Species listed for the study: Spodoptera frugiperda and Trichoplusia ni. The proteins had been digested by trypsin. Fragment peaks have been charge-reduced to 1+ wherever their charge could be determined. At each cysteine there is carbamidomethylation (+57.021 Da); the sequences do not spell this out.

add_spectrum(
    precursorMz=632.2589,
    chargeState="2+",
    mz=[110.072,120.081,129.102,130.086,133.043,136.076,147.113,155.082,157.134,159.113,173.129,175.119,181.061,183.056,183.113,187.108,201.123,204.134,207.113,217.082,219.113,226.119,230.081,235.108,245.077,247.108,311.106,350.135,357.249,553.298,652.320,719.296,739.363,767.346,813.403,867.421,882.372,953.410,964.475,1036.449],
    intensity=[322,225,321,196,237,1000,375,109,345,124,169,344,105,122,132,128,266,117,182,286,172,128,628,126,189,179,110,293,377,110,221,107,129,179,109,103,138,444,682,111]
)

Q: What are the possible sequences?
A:
- YM(+15.99)ADDQWYR (prob. 0.99)

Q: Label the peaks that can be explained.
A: y1+ at 175.119; y4+ at 652.320; y5+ at 767.346; y6+ at 882.372; y7+ at 953.410; b2+ at 311.106; y8-CH4SO+ at 1036.449; b2-CH4SO+ at 247.108; imm Y at 136.076

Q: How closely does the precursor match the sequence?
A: Error +0.5 ppm vs. calculated m/z 632.2586.

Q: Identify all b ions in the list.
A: b2.

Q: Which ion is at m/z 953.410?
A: You are looking at y7+ at m/z 953.410, which corresponds to the last 7 residues (ADDQWYR), charge 1+.

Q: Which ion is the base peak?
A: m/z 136.076: imm Y, the immonium ion of tyrosine.